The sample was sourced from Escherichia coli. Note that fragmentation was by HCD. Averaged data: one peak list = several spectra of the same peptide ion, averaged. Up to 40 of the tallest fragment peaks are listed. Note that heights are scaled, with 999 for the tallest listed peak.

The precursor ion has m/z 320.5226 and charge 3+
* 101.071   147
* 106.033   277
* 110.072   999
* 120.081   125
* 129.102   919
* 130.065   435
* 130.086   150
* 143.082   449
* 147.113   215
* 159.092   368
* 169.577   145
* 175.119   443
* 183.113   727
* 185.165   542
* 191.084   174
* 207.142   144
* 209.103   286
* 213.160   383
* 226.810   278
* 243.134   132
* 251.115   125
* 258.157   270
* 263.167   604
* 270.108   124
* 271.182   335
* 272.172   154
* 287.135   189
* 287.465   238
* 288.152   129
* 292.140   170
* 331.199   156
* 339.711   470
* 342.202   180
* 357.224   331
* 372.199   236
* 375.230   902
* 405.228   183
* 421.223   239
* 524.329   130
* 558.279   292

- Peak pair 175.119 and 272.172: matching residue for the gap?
  Delta = 97.053; match: proline (P) (residue mass 97.053).

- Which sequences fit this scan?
  E[-18.0106]VAHLRPR, probability 99%

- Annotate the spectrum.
  175.119: y1, 272.172: y2, 271.182: y4++, 339.711: y5++, 226.810: y5+++, 375.230: y6++, 524.329: y4-NH3, 331.199: y5-NH3++, 183.113: a2, 110.072: Imm-H